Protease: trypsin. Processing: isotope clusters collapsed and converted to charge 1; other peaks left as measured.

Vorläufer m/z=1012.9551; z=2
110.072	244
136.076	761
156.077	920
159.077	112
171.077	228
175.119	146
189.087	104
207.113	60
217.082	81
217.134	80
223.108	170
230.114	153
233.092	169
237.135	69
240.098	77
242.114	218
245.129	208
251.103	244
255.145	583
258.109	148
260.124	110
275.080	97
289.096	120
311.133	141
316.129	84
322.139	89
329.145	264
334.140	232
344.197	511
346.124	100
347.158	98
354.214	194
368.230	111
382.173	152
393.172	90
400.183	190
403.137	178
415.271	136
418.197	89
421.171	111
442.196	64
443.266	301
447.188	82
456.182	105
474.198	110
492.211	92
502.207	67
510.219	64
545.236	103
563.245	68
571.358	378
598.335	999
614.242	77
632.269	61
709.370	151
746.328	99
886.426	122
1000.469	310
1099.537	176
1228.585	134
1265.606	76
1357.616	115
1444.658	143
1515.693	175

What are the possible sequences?
YSTSAASEEVNC(+57.02)QPFVVH
Posterior probability: 0.99

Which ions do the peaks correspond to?
immonium H at 110.072, immonium Y at 136.076, y1 at 156.077, internal SA at 159.077, internal ST-H2O at 171.077, internal ST at 189.087, internal SE at 217.082, internal PF-CO at 217.134, a2 at 223.108, internal SAA at 230.114, b2-H2O at 233.092, y2-H2O at 237.135, internal TSA-H2O at 242.114, internal PF at 245.129, b2 at 251.103, y2 at 255.145, internal TSA at 260.124, internal NC(+57.02) at 275.080, internal C(+57.02)Q at 289.096, b3-H2O at 334.140, internal PFV at 344.197, internal SEE at 346.124, internal STSA at 347.158, y3 at 354.214, b4-H2O at 421.171, internal PFVV at 443.266, b5-H2O at 492.211, internal VNC(+57.02)Q at 502.207, b5 at 510.219, b6-H2O at 563.245, y5 at 598.335, y6-NH3 at 709.370, y7 at 886.426, y8 at 1000.469, y9 at 1099.537, y10 at 1228.585, y11 at 1357.616, y12 at 1444.658, y13 at 1515.693

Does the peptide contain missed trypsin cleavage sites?
Missed cleavages: none.